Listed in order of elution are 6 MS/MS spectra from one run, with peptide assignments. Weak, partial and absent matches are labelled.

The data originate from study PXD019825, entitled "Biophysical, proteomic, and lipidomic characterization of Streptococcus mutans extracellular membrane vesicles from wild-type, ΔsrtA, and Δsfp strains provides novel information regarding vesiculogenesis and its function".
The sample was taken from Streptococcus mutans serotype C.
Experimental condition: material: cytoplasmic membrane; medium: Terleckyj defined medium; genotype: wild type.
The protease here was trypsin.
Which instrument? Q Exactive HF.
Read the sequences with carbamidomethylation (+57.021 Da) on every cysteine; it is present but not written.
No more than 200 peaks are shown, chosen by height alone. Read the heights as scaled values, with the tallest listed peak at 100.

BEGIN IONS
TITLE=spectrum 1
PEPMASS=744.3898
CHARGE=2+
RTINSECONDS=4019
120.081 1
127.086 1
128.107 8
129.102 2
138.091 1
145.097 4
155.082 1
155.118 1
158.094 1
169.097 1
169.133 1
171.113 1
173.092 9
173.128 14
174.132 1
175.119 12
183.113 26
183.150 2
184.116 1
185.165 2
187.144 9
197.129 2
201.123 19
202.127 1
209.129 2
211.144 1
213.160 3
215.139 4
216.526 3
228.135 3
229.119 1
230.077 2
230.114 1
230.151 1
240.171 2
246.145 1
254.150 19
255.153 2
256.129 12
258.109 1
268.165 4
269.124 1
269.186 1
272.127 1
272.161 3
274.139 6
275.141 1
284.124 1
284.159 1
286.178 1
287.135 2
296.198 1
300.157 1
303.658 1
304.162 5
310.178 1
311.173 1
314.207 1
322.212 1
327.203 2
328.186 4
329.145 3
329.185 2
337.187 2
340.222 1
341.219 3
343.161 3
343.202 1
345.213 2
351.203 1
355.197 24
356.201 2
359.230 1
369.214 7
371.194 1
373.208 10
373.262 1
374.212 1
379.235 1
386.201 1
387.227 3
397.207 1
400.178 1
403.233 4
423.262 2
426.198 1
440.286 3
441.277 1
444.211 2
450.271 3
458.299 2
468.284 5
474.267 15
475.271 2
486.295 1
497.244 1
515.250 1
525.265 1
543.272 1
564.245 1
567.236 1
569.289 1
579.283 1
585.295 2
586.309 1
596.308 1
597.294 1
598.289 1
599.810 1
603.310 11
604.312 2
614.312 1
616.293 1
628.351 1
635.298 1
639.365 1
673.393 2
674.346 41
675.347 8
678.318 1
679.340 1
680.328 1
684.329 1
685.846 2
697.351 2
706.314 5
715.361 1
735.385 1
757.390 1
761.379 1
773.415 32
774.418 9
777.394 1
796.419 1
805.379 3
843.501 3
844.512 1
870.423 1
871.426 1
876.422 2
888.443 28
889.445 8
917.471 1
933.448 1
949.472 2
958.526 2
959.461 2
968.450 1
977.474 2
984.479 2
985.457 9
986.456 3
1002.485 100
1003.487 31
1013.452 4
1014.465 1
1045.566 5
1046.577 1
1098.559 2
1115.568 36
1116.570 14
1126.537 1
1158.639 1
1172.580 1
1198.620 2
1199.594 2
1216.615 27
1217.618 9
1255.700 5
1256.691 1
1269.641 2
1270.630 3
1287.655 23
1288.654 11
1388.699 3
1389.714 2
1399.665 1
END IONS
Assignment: VTATINDVAEAVER, near certain, 99%
Monoisotopic mass: 1486.7627 Da; Share of listed intensity explained: 83%; Residues the ladder does not order: none
Identified fragments: 145.097: TA-CO internal, 155.082: TA-H2O internal, 158.094: y1-NH3, 171.113: VA internal, 173.092: TA internal, 173.128: a2, 174.132: a2 M+1, 175.119: y1, 183.113: b2-H2O, 184.116: b2-H2O M+1, 187.144: TI-CO internal, 197.129: TI-H2O internal, 201.123: b2, 202.127: b2 M+1, 215.139: TI internal, 228.135: IN internal, 229.119: VE internal, 230.077: ND internal, 254.150: b3-H2O, 255.153: b3-H2O M+1, 256.129: TAT-H2O internal, 268.165: ATI-H2O internal, 272.127: AEA internal, 272.161: b3, 274.139: TAT internal, 275.141: TAT internal M+1, 286.178: ATI internal, 287.135: y2-NH3, 300.157: VAE internal, 304.162: y2, 311.173: TIN-H2O internal, 329.145: NDV internal, 329.185: TIN internal, 343.161: IND internal, 345.213: a4, 355.197: b4-H2O, 356.201: b4-H2O M+1, 371.194: VAEA internal, 373.208: b4, 374.212: b4 M+1, 386.201: y3-NH3, 387.227: TATI internal, 403.233: y3, 444.211: TIND internal, 458.299: a5, 468.284: b5-H2O, 474.267: y4, 475.271: y4 M+1, 486.295: b5, 585.295: y5-H2O, 599.810: y11-H2O++, 603.310: y5, 604.312: y5 M+1, 674.346: y6, 675.347: y6 M+1, 685.846: y13-H2O++, 697.351: b7-H2O, 715.361: b7, 735.385: parent-H2O++, 773.415: y7, 774.418: y7 M+1, 796.419: b8-H2O, 888.443: y8, 889.445: y8 M+1, 984.479: y9-H2O, 985.457: y9-NH3, 986.456: y9-NH3 M+1, 1002.485: y9, 1003.487: y9 M+1, 1115.568: y10, 1116.570: y10 M+1, 1199.594: y11-NH3, 1216.615: y11, 1217.618: y11 M+1, 1269.641: y12-H2O, 1270.630: y12-NH3, 1287.655: y12, 1288.654: y12 M+1, 1388.699: y13, 1389.714: y13 M+1

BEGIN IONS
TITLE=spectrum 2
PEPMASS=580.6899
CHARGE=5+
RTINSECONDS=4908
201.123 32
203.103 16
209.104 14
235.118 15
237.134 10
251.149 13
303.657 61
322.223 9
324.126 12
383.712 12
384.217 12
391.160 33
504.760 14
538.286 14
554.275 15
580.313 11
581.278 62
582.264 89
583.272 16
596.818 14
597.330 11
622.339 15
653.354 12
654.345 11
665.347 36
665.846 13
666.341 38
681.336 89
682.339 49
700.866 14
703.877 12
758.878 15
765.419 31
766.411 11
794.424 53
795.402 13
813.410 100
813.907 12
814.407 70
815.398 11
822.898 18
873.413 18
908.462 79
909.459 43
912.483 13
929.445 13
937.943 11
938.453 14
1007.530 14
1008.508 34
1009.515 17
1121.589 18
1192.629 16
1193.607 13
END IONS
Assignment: EGLYHVINVETEDAHALNEFDRLSK, very likely, 90%
Monoisotopic mass: 2898.4148 Da; Share of listed intensity explained: 46%; Residues the ladder does not order: E1-V9, E10-T11, E12-D13, N18-E19, F20-K25
Identified fragments: 201.123: LS internal, 209.104: AH internal, 237.134: HV internal, 391.160: NEF internal, 504.760: y8++, 596.818: y10++, 665.347: y11++, 665.846: y11++ M+1, 681.336: b6-H2O, 682.339: b6-H2O M+1, 700.866: y12++, 765.419: y6, 794.424: b7-H2O, 822.898: y14++, 908.462: b8-H2O, 909.459: b8-H2O M+1, 937.943: y16++, 1007.530: b9-H2O, 1008.508: y8, 1009.515: y8 M+1, 1121.589: y9, 1192.629: y10

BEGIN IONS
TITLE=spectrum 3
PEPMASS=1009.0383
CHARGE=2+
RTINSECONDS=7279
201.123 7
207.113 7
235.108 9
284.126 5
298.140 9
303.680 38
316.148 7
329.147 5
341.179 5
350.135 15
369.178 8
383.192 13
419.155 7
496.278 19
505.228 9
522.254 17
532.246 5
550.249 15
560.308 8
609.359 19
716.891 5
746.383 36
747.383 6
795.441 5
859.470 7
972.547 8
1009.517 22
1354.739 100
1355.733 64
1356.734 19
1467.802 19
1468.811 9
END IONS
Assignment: YADSLLPADVLIWEQGVK, very likely, 90%
Monoisotopic mass: 2016.0568 Da; Share of listed intensity explained: 73%; Residues the ladder does not order: Y1-A2, S4-L5, P7-V10, E14-K18
Identified fragments: 201.123: SL internal, 207.113: a2, 235.108: b2, 284.126: PAD internal, 350.135: b3, 383.192: PADV internal, 419.155: b4-H2O, 496.278: PADVL internal, 522.254: a5, 532.246: b5-H2O, 550.249: b5, 560.308: y5, 609.359: PADVLI internal, 746.383: y6, 747.383: y6 M+1, 859.470: y7, 972.547: y8, 1354.739: y12, 1355.733: y12 M+1, 1356.734: y12 M+2

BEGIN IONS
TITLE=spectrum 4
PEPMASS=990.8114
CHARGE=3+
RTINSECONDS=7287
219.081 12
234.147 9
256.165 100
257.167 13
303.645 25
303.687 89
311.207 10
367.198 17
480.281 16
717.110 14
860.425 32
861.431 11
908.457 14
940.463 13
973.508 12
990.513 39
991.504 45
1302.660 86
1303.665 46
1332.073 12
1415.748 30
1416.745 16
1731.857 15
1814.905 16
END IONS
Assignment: IAAMSTTESSIM(+15.99)ANMISELINHELGYK, toss-up, 50%; IAAM(+15.99)STTESSIMANMISELINHELGYK, long shot, 35%; IAAMSTTESSIMANM(+15.99)ISELINHELGYK, long shot, 5%
Identified fragments (first sequence): 219.081: MS internal, 256.165: b3, 257.167: b3 M+1, 367.198: y3, 480.281: y4, 860.425: y7, 861.431: y7 M+1, 973.508: y8, 1302.660: y11, 1303.665: y11 M+1, 1415.748: y12, 1416.745: y12 M+1, 1731.857: y15, 1814.905: y16-CH4SO

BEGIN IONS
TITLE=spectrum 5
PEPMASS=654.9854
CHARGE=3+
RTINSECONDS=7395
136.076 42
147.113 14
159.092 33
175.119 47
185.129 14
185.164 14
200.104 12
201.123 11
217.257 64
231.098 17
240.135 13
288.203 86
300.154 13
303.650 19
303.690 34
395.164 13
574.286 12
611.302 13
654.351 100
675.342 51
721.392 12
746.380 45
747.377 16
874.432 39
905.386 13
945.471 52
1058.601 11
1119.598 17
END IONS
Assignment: LDDDALDFIAQATNGDLR, very likely, 90%
Monoisotopic mass: 1961.9330 Da; Share of listed intensity explained: 50%; Residues the ladder does not order: L1-F8, N14-D16
Identified fragments: 175.119: y1, 185.129: AL internal, 200.104: AQ internal, 201.123: a2, 288.203: y2, 300.154: DAL internal, 574.286: y5, 675.342: y6, 746.380: y7, 747.377: y7 M+1, 874.432: y8, 905.386: b8, 945.471: y9

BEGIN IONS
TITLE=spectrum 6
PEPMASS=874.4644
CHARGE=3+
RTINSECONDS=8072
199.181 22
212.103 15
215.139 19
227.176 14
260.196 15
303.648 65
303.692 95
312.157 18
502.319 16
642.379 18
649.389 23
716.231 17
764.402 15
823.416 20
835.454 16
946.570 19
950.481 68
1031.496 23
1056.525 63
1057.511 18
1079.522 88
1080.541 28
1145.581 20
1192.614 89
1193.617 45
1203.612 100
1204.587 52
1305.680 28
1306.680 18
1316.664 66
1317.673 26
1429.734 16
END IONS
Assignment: KSALELGGNDAFLILEDADFELLK, very likely, 90%
Monoisotopic mass: 2620.3636 Da; Share of listed intensity explained: 62%; Residues the ladder does not order: K1-L6, G7-A11, A18-D19, E21-L22, L23-K24
Identified fragments: 199.181: LI-CO internal, 227.176: LI internal, 260.196: y2, 502.319: y4, 642.379: b6, 649.389: y5, 835.454: y7, 950.481: y8, 1056.525: b11, 1079.522: y9, 1192.614: y10, 1193.617: y10 M+1, 1203.612: b12, 1305.680: y11, 1306.680: y11 M+1, 1316.664: b13, 1317.673: b13 M+1